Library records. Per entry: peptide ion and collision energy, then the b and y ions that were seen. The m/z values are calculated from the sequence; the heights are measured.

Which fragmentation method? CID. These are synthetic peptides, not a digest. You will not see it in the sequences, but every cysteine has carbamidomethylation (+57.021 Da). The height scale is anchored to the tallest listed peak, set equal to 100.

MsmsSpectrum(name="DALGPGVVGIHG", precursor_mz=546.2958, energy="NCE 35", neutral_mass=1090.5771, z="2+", ms2=[(187.071,12,"b2"),(213.098,4,"y2"),(291.174,1,"y6 2+"),(300.155,21,"b3"),(326.182,2,"y3"),(357.177,35,"b4"),(368.211,21,"y8 2+"),(383.204,25,"y4"),(396.722,21,"y9 2+"),(453.264,85,"y10 2+"),(482.272,35,"y5"),(488.782,20,"y11 2+"),(508.780,13,"b11 2+"),(511.251,5,"b6"),(581.341,5,"y6"),(610.320,19,"b7"),(638.362,5,"y7"),(709.388,19,"b8"),(735.415,82,"y8"),(766.409,2,"b9"),(792.436,100,"y9"),(879.493,4,"b10"),(905.520,6,"y10"),(976.557,1,"y11")])

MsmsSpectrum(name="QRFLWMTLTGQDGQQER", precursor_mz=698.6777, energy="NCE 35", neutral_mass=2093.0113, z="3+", ms2=[(273.163,1,"b4 2+"),(280.643,1,"y4 2+"),(285.167,2,"b2"),(304.162,18,"y2"),(309.154,1,"y5 2+"),(366.203,3,"b5 2+"),(366.667,3,"y6 2+"),(430.696,9,"y7 2+"),(432.220,37,"y3"),(432.235,37,"b3"),(459.207,21,"y8 2+"),(482.247,20,"b7 2+"),(509.731,40,"y9 2+"),(538.789,42,"b8 2+"),(545.319,13,"b4"),(560.279,13,"y4"),(566.273,12,"y10 2+"),(589.313,60,"b9 2+"),(617.300,100,"y5"),(681.853,60,"b11 2+"),(682.317,63,"y12 2+"),(731.399,21,"b5"),(732.327,65,"y6"),(739.366,74,"b12 2+"),(767.877,8,"b13 2+"),(775.357,9,"y13 2+"),(831.899,46,"y14 2+"),(831.906,46,"b14 2+"),(860.386,37,"y7"),(862.439,22,"b6"),(895.936,40,"b15 2+"),(905.433,1,"y15 2+"),(917.407,95,"y8"),(963.487,14,"b7"),(983.484,5,"y16 2+"),(1018.455,57,"y9"),(1076.571,19,"b8"),(1131.539,6,"y10"),(1177.619,13,"b9"),(1232.587,4,"y11"),(1234.640,8,"b10"),(1477.726,1,"b12")])

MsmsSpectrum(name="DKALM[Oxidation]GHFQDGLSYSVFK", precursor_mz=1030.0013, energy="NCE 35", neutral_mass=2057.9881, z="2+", ms2=[(294.181,3,"y2"),(315.166,1,"b3"),(393.250,5,"y3"),(428.250,4,"b4"),(480.282,14,"y4"),(508.258,3,"y9 2+"),(572.288,2,"y10 2+"),(575.286,5,"b5"),(580.264,1,"b10 2+"),(608.774,1,"b11 2+"),(632.307,5,"b6"),(643.345,8,"y5"),(645.822,1,"y11 2+"),(665.316,3,"b12 2+"),(714.351,3,"y12 2+"),(730.377,26,"y6"),(769.366,13,"b7"),(816.380,9,"y14 2+"),(833.880,9,"b15 2+"),(843.461,7,"y7"),(872.922,24,"y15 2+"),(883.414,14,"b16 2+"),(900.483,100,"y8"),(908.440,44,"y16 2+"),(916.435,32,"b8"),(956.949,37,"b17 2+"),(972.488,76,"y17 2+"),(1015.509,18,"y9"),(1044.493,7,"b9"),(1143.568,24,"y10"),(1159.520,59,"b10"),(1216.542,2,"b11"),(1290.636,26,"y11"),(1329.626,16,"b12"),(1416.658,7,"b13"),(1427.695,17,"y12"),(1484.717,28,"y13"),(1579.721,6,"b14"),(1631.752,8,"y14"),(1666.753,4,"b15"),(1744.836,2,"y15"),(1765.821,10,"b16"),(1815.873,1,"y16"),(1912.890,2,"b17")])

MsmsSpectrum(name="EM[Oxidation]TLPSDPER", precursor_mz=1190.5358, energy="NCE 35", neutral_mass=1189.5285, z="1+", ms2=[(378.133,1,"b3"),(401.214,100,"y3"),(491.217,1,"b4"),(516.241,1,"y4"),(588.270,1,"b5"),(700.326,4,"y6"),(790.329,1,"b7"),(813.410,5,"y7"),(914.458,6,"y8"),(1016.424,5,"b9"),(1061.493,16,"y9")])